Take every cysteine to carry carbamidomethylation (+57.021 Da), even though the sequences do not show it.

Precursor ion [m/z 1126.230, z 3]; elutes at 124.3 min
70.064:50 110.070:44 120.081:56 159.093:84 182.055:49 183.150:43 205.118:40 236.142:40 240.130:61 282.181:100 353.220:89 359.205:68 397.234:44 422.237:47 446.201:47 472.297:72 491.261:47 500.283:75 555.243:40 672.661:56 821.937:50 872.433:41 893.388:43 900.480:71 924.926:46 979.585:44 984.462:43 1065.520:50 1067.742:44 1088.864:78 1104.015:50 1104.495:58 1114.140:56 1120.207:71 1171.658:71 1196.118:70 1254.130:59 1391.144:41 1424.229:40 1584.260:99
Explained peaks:
1171.658,y11
900.480,y16^2
282.181,b3
353.220,b4
500.283,b5
872.433,b8
183.150,a2
1120.207,precursor-18^3
70.064,P immonium
110.070,H immonium
120.081,F immonium
159.093,W immonium
Match: LPAAFDAWDGGFTLDSAWFHPTDTTVVALVR
Certainty: tentative
Observed mass: 3375.668 Da

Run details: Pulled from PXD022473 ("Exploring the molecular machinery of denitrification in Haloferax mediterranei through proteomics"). Derived from Haloferax mediterranei ATCC 33500. Sample conditions: strain: R-4 (ATCC 33500); material: membrane fraction (detergent micelles); genotype: wild type; treatment: anaerobic with 50 mM nitrate (denitrifying); time: 6 days anaerobic incubation; medium: 20% salt water with 0.5% yeast extract; extract: Triton X-100 solubilised membrane proteins; method: reversed-phase peptide LC, positive ESI QTOF, Auto MS/MS. enzyme=trypsin. Fragmentation used: CID.